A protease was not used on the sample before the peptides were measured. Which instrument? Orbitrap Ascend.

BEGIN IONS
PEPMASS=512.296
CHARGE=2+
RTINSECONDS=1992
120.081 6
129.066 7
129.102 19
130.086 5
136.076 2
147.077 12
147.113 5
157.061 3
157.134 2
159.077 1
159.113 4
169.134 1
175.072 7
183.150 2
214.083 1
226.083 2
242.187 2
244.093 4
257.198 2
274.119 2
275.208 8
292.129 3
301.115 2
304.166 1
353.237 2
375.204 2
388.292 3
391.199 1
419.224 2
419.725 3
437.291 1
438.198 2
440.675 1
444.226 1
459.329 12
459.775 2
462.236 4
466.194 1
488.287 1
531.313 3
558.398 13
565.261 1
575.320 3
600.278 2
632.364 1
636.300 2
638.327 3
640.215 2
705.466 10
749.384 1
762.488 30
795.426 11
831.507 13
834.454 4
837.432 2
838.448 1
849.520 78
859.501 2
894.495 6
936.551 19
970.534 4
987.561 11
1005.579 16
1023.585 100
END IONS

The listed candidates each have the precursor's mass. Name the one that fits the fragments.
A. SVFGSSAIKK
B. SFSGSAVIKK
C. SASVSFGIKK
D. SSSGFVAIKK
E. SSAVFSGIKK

SSSGFVAIKK (D). Count the b and y ions that match: 9 for A, 8 for B, 7 for C, 15 for D and 8 for E.

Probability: 0.99
Peak identities: 1023.585 is p, 849.520 is y_8, 762.488 is y_7, 129.102 is y_1-18, 936.551 is y_9, 831.507 is y_8-18, 558.398 is y_5, 147.077 is a_2, 459.329 is y_4, 705.466 is y_6, 275.208 is y_2, 175.072 is b_2, 120.081 is immonium F, 130.086 is y_1-17, 147.113 is y_1, 244.093 is b_3-18, 388.292 is y_3, 292.129 is internal SGF, 157.061 is b_2-18, 375.204 is internal GFVA, 301.115 is b_4-18, 459.775 is y_9-18^2, 257.198 is y_2-18, 438.198 is a_5, 636.300 is b_7, 274.119 is internal SGF-18, 242.187 is internal IK, 353.237 is y_6^2, 391.199 is internal SGFV, 749.384 is b_8, 304.166 is internal GFV, 565.261 is b_6, 466.194 is b_5